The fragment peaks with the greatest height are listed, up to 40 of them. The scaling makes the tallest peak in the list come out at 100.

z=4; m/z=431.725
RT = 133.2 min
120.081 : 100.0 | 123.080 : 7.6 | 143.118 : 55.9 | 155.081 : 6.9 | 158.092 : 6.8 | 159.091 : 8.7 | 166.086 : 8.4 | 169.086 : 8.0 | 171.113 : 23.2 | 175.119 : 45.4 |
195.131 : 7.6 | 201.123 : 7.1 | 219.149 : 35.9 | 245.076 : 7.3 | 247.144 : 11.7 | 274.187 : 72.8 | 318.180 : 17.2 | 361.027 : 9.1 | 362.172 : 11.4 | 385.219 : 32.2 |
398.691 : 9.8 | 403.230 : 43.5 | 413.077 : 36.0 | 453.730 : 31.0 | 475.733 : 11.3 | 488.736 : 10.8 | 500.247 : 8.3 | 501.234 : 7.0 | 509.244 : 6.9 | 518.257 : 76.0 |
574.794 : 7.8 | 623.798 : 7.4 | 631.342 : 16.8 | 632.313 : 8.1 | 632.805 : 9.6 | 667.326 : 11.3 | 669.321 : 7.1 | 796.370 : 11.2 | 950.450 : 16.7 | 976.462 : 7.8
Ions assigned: 175.12 y1 +R | 274.19 y2 +V | 403.23 y3 +E | 518.26 y4 +D | 631.34 y5 +I | 171.11 b2 +AV | 318.18 b3 +F | 158.09 y1-NH3 | 385.22 y3-H2O | 500.25 y4-H2O | 501.23 y4-NH3 | 143.12 a2 | 201.12 internal TV | 219.15 internal VF-CO | 245.08 internal DE | 247.14 internal VF | 362.17 internal FVD | 120.08 immonium F
Putative peptide: AVFVDLEPTVIDEVR with a sodium ion in place of a proton (+21.982 Da); the site is not settled
Est. probability: 0.90
Precursor neutral mass: 1722.871 Da

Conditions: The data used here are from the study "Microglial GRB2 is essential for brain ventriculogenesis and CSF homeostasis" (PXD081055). The sample was prepared from Mus musculus. Experimental condition: material: whole brain; genotype: wild type (Grb2 fl/fl control). For digestion, trypsin was used. Acquired on Q Exactive Plus with HCD.